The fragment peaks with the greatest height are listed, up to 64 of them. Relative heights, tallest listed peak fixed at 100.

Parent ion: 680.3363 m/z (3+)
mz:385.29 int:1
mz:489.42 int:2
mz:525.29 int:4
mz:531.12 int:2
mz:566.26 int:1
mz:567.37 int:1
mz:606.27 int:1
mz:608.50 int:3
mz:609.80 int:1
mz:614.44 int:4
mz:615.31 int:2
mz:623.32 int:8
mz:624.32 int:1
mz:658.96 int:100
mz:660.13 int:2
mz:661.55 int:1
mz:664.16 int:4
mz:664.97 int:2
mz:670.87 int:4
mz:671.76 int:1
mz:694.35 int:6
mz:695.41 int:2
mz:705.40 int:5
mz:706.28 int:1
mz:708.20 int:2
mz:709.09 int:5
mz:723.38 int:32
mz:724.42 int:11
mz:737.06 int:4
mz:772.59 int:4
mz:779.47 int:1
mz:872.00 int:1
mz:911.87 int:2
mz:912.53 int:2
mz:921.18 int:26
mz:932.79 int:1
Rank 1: VVPSIAGVSAT(+79.97)PSVAGT(+79.97)PLR (0.70); VVPSIAGVS(+79.97)ATPSVAGT(+79.97)PLR (0.25)
The doubt is over which residue is modified.
Neutral mass: 2037.987 Da
Peak annotations (best match):
ion	m/z
y5-H3PO4	525.29
y5	623.32
y12^2+	658.96
y6	694.35
b8-H2O	705.40
b8-H2O iso1	706.28
b15^2+	709.09
b8	723.38
b8 iso1	724.42
y14^2+	737.06
y15^2+	772.59
y18^2+	921.18

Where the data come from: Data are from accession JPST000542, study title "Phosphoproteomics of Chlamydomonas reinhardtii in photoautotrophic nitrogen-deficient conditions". The proteins had been digested by trypsin. Instrument for these spectra: LTQ Orbitrap. Low-resolution MS/MS; allow 0.5 m/z on fragment masses.